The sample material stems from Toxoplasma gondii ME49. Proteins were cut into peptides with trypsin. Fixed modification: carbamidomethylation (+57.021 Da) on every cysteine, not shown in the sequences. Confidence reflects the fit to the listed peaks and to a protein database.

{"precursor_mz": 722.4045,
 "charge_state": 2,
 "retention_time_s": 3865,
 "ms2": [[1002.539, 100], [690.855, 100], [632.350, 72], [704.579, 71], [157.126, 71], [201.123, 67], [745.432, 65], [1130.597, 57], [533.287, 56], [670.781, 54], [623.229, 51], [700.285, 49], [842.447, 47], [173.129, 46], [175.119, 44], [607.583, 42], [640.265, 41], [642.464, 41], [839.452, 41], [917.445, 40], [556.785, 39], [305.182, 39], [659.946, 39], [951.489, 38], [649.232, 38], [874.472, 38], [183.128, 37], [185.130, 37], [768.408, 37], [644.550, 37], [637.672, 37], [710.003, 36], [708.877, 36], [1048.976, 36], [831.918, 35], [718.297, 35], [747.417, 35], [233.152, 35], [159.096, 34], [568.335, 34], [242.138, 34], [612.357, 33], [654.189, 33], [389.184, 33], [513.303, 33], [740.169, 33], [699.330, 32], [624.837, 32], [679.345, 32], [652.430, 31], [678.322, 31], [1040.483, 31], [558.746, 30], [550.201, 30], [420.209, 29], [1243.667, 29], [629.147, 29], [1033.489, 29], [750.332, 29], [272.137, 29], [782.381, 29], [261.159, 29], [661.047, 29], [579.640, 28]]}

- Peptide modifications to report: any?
  No reportable modification.

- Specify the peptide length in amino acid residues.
  It has 12 residues.

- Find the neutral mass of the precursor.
  1442.794 Da, i.e. (m/z − 1.00728) × 2.

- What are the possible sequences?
  SLIQQELVLMNR - 99%

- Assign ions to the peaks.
  173.129 [a2+], 175.119 [y1+], 201.123 [b2+], 272.137 [y2-NH3+], 420.209 [y3+], 533.287 [y4+], 632.350 [y5+], 745.432 [y6+], 874.472 [y7+], 1002.539 [y8+], 1130.597 [y9+], 1243.667 [y10+]

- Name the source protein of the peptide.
  Breast carcinoma amplified sequence protein 2 (TGME49_243620, S8F6Z8), residues 66 to 77.

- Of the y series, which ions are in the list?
  y1, y3, y4, y5, y6, y7, y8, y9 and y10.

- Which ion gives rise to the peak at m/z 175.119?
  What appears at m/z 175.119 is y1+, namely the last residue (R), charge 1+.

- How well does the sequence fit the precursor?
  Computed m/z 722.4030, giving +2.0 ppm error.